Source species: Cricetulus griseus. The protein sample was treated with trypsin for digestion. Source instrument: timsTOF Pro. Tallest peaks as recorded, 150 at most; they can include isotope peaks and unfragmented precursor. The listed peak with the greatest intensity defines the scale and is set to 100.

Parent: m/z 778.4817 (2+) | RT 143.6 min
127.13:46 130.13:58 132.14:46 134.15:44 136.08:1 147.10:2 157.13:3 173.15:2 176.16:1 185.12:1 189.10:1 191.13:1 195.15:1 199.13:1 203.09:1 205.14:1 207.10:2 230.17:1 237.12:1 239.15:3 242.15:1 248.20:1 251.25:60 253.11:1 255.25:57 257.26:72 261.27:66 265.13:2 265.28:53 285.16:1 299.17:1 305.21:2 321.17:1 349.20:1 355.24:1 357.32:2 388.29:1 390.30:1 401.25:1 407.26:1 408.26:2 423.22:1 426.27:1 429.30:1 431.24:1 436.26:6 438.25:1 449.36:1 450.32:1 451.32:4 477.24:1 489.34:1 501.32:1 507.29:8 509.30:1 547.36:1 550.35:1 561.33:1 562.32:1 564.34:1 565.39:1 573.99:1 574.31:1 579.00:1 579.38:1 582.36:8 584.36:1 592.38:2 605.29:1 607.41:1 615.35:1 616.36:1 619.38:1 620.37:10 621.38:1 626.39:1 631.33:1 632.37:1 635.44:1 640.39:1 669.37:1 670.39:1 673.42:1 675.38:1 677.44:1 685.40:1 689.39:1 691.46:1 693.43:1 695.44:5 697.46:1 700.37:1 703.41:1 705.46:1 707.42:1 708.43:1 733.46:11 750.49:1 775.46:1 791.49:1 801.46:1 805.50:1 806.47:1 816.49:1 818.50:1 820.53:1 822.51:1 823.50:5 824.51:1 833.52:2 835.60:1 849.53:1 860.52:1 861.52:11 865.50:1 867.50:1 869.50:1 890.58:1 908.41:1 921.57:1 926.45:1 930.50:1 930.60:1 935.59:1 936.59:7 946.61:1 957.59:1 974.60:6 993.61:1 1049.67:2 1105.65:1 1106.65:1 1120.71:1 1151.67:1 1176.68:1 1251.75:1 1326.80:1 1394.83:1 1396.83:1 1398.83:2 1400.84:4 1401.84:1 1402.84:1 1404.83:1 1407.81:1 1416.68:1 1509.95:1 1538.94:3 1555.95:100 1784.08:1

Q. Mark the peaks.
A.
| m/z | ion |
|---|---|
| 451.32 | y1 +K[TMTpro] |
| 582.36 | y2 +M |
| 695.44 | y3 +I |
| 823.50 | y4 +Q |
| 936.59 | y5 +L |
| 1049.67 | y6 +I |
| 1120.71 | y7 +A |
| 436.26 | b1 +[TMTpro]-M |
| 507.29 | b2 +A |
| 620.37 | b3 +I |
| 733.46 | b4 +L |
| 861.52 | b5 +Q |
| 974.60 | b6 +I |
| 1105.65 | b7 +M |
| 806.47 | y4-NH3 |
| 408.26 | a1 |
| 592.38 | a3 |
| 833.52 | a5 |
| 946.61 | a6 |
| 1555.95 | prec |
| 305.21 | intact tag |
| 127.13 | reporter ion |
| 130.13 | reporter ion |
| 132.14 | reporter ion |
| 134.15 | reporter ion |
| 621.38 | b3 M+1 |
| 824.51 | y4 M+1 |
| 1106.65 | b7 M+1 |

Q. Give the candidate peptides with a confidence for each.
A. [TMTpro]-MAILQIMK[TMTpro]
Confidence: 99%
Runners-up: none in contention
Likely co-fragmented peptide: [TMTpro]-GAQAAIVVYDITNTDTFAR/3 at m/z 777.42, with b3 561.33, b4 632.37, b5 703.41, b6 816.49